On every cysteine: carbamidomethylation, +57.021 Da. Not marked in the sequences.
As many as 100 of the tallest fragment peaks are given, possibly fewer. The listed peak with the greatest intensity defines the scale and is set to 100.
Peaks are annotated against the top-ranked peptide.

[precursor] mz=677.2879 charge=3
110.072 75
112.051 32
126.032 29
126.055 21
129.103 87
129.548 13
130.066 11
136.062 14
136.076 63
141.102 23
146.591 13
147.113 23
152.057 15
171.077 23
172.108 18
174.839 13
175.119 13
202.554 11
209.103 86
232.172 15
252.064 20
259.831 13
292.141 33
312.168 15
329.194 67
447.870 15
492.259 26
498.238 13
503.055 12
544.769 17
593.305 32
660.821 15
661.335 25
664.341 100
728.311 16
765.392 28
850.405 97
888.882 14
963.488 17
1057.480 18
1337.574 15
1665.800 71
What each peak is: y(1)+ = 175.119; y(3)+ = 329.194; y(4)+ = 492.259; y(5)+ = 593.305; y(6)+ = 664.341; y(8)+ = 850.405; y(9)+ = 963.488; y(3)-NH3+ = 312.168; a(2)+ = 141.102; imm H = 110.072; imm Y = 136.076
Top hit: APHVRDS(ph)GS(ph)IGEATYPGR
Probability: 90%
Elemental formula: C79H126N26O33P2; Calculated monoisotopic mass: 2028.8456 Da; Mass error: -1.8 ppm; Matched intensity: 41%; Bonds covered: 7 of 17; Protein: G-protein coupled receptors family 1 profile domain-containing protein (A0A913X7H3); Precursor neutral mass: 2028.842 Da; Order taken from the database: A1-S9, G11-E12, P16-G17

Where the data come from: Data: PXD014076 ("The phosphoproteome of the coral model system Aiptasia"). Sample from Exaiptasia diaphana. Urea lysis, FASP trypsin/Lys-C digestion, high pH reversed-phase fractionation, TiO2 phosphopeptide enrichment, nanoLC on C18 with Q Exactive HF (DDA) or Orbitrap Fusion Lumos (DIA). Enzymatic digestion was performed using trypsin. Note that fragments of known charge are reported as if singly charged.